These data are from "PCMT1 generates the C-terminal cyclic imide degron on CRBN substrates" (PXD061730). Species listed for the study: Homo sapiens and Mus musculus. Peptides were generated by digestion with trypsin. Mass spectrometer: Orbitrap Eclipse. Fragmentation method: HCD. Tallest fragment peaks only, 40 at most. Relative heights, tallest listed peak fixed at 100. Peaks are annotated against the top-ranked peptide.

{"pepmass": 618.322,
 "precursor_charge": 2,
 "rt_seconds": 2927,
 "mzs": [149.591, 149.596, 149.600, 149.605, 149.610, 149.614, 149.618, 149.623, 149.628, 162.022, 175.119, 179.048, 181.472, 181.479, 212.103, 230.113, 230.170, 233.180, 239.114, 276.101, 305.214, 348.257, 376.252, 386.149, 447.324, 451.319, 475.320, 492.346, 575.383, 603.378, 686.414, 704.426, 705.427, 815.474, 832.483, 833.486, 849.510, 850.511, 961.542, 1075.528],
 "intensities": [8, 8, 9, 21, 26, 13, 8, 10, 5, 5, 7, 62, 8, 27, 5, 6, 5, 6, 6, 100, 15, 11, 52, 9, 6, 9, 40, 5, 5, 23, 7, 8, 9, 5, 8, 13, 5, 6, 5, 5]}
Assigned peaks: 276.101 y2, 179.048 y1, 376.252 b1, 475.320 b2, 603.378 b3, 305.214 tag ion, 348.257 a1, 386.149 y3-H2O, 704.426 b4, 832.483 b5, 686.414 b4-H2O, 447.324 a2, 230.113 internal-QT, 575.383 a3, 212.103 internal-QT-H2O
Proposed sequence: [TMTpro]-AVQTQQPC[Carbamidomethyl]
Confidence: 99%
Chemical formula: C45[13C]7H87N13[15N]2O17S
Explained intensity: 60%
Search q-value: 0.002
Neutral mass: 1234.629 Da
Specificity: one end was not made by the enzyme